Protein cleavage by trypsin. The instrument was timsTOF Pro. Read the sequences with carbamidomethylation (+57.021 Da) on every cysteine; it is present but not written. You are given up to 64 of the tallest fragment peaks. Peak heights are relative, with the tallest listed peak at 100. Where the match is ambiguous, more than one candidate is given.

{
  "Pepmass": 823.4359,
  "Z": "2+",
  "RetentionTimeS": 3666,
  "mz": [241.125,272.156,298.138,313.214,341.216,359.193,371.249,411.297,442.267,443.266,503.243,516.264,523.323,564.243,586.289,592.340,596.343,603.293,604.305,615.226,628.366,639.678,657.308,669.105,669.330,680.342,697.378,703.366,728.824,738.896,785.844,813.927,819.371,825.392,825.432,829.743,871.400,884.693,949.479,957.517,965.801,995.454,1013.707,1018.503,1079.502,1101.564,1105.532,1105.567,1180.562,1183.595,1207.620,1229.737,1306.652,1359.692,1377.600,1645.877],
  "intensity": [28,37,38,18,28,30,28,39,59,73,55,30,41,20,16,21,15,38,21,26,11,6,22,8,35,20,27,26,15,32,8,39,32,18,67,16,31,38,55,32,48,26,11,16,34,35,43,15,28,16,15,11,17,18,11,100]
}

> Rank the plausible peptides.
* GLGITVSSEVVTGSPDK (99%)

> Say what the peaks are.
mz,ion
359.193,y3
503.243,y5
604.305,y6
703.366,y7
1018.503,y10
1105.532,y11
341.216,b4
442.267,b5
628.366,b7
586.289,y6-H2O
523.323,b6-H2O
697.378,b8-H2O